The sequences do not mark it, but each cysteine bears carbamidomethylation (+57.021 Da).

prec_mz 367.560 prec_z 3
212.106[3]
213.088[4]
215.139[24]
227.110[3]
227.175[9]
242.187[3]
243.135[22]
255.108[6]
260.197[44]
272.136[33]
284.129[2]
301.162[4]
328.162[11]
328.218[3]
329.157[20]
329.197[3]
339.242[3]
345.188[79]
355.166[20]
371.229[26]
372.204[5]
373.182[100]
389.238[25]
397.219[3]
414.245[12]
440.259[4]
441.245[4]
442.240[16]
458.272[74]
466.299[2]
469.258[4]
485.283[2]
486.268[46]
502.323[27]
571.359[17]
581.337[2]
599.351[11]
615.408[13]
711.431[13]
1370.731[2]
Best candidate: EIKIDNKLK [95%]
PTMs: none
Intensity explained: 19%
Bond coverage: 4 of 8
From protein: Nuclear GTP-binding protein NUG1 (NUG1, P40010)
Position in protein: 325-333
Order not shown by the fragments: E1-I2, I4-D5, N6-K7, L8-K9
Assigned peaks: 260.197: y2; 371.229: b3; 215.139: a2; 243.135: b2; 599.351: b5; 242.187: y2-H2O; 466.299: b4-H2O; 581.337: b5-H2O

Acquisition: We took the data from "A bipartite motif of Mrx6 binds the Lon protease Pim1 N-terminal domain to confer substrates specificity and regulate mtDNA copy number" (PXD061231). The analysed material came from Saccharomyces cerevisiae. Sample conditions: material: mitochondria. The protease used was trypsin. Data acquired on impact II. Where isotope peaks gave a fragment's charge, it was converted to its singly charged m/z.